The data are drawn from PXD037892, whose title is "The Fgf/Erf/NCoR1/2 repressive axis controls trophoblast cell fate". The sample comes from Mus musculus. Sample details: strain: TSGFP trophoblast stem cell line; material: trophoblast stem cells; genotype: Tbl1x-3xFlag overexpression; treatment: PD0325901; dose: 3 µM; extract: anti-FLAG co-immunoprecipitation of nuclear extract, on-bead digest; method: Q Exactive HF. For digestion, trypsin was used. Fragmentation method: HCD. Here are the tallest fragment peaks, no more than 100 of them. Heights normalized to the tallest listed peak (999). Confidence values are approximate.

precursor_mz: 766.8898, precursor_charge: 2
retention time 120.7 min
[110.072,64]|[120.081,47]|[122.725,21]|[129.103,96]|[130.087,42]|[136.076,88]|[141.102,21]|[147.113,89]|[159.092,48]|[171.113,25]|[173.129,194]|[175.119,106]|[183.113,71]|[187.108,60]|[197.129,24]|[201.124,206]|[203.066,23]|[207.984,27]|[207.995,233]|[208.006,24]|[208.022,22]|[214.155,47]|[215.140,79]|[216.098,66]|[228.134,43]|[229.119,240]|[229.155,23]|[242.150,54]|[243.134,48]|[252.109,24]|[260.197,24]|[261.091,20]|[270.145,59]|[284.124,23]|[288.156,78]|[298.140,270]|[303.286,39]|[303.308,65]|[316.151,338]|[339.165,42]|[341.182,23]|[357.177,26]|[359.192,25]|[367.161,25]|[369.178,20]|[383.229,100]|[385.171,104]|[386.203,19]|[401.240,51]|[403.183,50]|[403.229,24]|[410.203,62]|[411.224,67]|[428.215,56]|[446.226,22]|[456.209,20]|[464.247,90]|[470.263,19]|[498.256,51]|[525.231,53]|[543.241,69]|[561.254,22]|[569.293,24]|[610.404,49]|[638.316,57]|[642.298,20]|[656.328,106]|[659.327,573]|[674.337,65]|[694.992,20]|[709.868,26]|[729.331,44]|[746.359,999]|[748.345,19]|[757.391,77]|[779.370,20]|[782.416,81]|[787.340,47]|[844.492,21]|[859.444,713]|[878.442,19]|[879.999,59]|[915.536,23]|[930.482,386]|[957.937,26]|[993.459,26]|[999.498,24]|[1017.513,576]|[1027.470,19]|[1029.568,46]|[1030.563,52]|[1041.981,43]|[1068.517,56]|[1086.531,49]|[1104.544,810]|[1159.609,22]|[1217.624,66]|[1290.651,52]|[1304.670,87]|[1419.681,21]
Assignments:
mz,ion
175.12,y1
659.33,y5
746.36,y6
859.44,y7
930.48,y8
1017.51,y9
1104.54,y10
1217.62,y11
1304.67,y12
1419.68,y13
229.12,b2
316.15,b3
674.34,b7
642.30,y5-NH3
729.33,y6-NH3
999.50,y9-H2O
1086.53,y10-H2O
298.14,b3-H2O
411.22,b4-H2O
498.26,b5-H2O
656.33,b7-H2O
201.12,a2
288.16,a3
203.07,int DS
359.19,int LSSA
403.18,int DSLS
159.09,Imm-W
Sequence: LDSLSSAISPSWNR (99%)
Modifications: none | Chemical formula: C66H105N19O23 | Calculated monoisotopic mass: 1531.7631 Da | Mass error: +1.3 ppm | Matched intensity: 63% | Bond coverage: 10 of 13 | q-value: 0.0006 | Species: Mus musculus | Residues the ladder does not order: P10-N13